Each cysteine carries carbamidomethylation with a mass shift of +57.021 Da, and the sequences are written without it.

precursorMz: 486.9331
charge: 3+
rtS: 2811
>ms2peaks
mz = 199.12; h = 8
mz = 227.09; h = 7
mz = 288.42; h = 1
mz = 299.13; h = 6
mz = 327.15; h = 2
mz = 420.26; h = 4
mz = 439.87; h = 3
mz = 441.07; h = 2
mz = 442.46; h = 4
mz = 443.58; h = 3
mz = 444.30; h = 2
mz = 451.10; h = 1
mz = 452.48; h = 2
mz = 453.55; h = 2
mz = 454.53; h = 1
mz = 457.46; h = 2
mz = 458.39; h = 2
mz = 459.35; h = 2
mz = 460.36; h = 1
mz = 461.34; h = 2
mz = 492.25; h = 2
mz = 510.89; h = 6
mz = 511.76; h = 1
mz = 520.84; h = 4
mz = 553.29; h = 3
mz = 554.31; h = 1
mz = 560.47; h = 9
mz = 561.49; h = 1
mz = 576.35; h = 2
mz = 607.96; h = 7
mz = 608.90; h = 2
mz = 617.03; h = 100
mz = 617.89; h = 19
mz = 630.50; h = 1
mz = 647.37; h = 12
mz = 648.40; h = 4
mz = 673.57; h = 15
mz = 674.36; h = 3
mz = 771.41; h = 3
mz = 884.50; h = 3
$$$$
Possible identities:
#1 LLLVHGSWSYQR (confidence 99%)
Formula: C68H103N19O17
Monoisotopic mass: 1457.7779 Da
Error: -0.3 ppm
Matched intensity: 62%
Backbone bonds with an ion: 6 of 11
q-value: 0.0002
Source protein: Phospholipid-transporting ATPase DRS2 (DRS2, P39524)
Position in protein: 996-1007
Protein's organism: Saccharomyces cerevisiae
Measured neutral mass: 1457.777 Da
Residues the ladder does not order: G6-W8, S9-R12
Marked peaks:
* 199.12 = a2
* 227.09 = b2
* 442.46 = y7^2
* 510.89 = y8^2
* 553.29 = y4
* 554.31 = y4 isotope
* 560.47 = y9^2
* 607.96 = y10-H2O^2
* 617.03 = y10^2
* 673.57 = y11^2

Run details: The sample was prepared from Saccharomyces cerevisiae. The study examines which proteins bind the ISTTK motif in the N-terminal tail of the yeast flippase Drs2. GFP pull-downs after in vivo DSSO crosslinking compare the interactome of Drs2-GFP with that of the drs2-5A-GFP mutant (ISTTK replaced by AAAAA). Recorded for this sample: material: cells; treatment: DSSO crosslinking 2.5 mM; extract: GFP-Trap pull-down. For digestion, trypsin was used. Mass spectrometer LTQ Orbitrap Velos, fragmentation CID. Fragment m/z values are accurate only to about 0.5.